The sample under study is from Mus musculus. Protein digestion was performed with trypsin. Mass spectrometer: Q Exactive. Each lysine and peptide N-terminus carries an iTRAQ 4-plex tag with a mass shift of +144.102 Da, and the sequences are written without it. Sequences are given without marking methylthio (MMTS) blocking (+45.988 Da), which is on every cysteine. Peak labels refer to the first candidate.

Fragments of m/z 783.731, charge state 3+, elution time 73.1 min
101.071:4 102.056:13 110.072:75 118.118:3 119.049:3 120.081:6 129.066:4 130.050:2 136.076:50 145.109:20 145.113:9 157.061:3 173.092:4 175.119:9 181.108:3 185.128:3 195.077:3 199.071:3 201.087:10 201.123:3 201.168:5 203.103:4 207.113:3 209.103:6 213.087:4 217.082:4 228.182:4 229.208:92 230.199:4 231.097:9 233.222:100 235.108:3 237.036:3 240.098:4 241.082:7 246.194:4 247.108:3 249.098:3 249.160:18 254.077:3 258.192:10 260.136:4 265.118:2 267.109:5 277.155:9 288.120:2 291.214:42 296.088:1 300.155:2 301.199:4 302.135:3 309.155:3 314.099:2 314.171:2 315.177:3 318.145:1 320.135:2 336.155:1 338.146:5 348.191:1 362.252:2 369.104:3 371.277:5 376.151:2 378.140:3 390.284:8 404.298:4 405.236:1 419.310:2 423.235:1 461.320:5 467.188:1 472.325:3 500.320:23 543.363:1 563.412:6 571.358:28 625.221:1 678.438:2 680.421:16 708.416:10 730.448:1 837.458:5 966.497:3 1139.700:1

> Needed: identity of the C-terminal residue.
K (lysine).

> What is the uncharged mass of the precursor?
The value is 2348.171 Da, the product of (m/z − 1.00728) and 3.

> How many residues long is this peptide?
18 residues.

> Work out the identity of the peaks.
ion	m/z
Imm-Q	101.071
Imm-E	102.056
Imm-H	110.072
Imm-Y	136.076
intact tag	145.109
a1	230.199
b1	258.192
SEA internal	288.120
y1	291.214
EAV internal	300.155
TEA internal	302.135
LEA internal	314.171
AYT-H2O internal	318.145
EAH-H2O internal	320.135
AYT internal	336.155
EAH internal	338.146
b2	371.277
y2	390.284
y3	461.320
EAHE internal	467.188
a3	472.325
b3	500.320
a4	543.363
b4	571.358
a5	680.421
b5	708.416
b6	837.458
b7	966.497

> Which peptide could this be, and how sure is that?
LLEAHEEQNSEAYTEAVK
P(correct): 0.99

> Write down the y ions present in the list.
y1, y2 and y3.